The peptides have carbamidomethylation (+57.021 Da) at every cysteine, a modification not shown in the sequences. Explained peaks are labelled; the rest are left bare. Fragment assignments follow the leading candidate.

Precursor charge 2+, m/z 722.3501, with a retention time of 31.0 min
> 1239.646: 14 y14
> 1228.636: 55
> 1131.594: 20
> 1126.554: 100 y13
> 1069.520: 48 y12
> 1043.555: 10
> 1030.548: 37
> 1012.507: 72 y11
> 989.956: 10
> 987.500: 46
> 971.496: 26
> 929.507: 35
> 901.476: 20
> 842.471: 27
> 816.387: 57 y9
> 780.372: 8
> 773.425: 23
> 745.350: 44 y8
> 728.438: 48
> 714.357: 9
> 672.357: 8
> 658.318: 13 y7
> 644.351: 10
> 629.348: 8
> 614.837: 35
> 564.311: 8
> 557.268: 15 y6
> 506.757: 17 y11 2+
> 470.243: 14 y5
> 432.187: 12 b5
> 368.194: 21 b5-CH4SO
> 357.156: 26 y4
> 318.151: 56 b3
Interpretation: M[Oxidation]GLGGPVASTSLSGGH, probability 0.99
Modified residues: oxidation on M1; Molecular formula: C59H98N18O22S; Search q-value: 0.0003; Precursor neutral mass: 1442.686 Da; Residues whose order the peaks leave open: M1-G2, P6-V7, S13-H16

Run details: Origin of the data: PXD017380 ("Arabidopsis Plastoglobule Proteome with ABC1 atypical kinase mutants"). The analysed material came from Arabidopsis thaliana. Digest: trypsin. Measurements were performed with Q Exactive as the instrument.